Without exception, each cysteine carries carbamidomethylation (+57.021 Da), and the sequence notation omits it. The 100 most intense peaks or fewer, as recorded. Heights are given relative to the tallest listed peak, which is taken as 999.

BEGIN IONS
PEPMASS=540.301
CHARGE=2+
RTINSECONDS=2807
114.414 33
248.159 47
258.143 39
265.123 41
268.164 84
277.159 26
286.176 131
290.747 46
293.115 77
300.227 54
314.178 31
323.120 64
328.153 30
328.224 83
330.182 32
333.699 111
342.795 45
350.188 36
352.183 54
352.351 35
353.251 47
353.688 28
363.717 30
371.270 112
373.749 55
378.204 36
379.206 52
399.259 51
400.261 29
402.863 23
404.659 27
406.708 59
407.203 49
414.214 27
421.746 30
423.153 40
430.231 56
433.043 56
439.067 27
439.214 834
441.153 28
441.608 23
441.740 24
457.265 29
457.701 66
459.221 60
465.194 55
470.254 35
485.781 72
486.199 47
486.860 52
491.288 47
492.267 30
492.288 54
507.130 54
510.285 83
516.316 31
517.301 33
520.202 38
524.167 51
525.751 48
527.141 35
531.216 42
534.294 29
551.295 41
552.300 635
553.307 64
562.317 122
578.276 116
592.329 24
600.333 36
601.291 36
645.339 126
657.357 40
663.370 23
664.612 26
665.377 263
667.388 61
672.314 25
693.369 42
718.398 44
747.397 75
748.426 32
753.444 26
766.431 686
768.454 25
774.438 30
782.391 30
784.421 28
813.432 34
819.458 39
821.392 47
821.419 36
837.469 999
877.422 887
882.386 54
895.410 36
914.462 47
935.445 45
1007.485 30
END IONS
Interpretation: EIATLIYEK [very high, 99%]
Calculated mass: 1078.5910 Da; Matched intensity: 46%; Cleavages seen: 5 of 8; Stretches of unproven order: E1-I2, Y7-K9
Peak annotations: 837.469 [y7]; 439.214 [y3]; 766.431 [y6]; 552.300 [y4]; 665.377 [y5]; 286.176 [a3]; 510.285 [b5-H2O]; 328.224 [internal-TLI]; 553.307 [y4 isotope]; 399.259 [internal-IATL]; 258.143 [y2-H2O]; 819.458 [y7-H2O]; 748.426 [y6-H2O]; 534.294 [y4-H2O]; 400.261 [internal-IATL isotope]

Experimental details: This sample is of Bos taurus origin. Sample conditions: material: pool of 4 embryos; time: 8-12 cell stage. Enzyme used for proteolysis: trypsin. Analysis was carried out on timsTOF.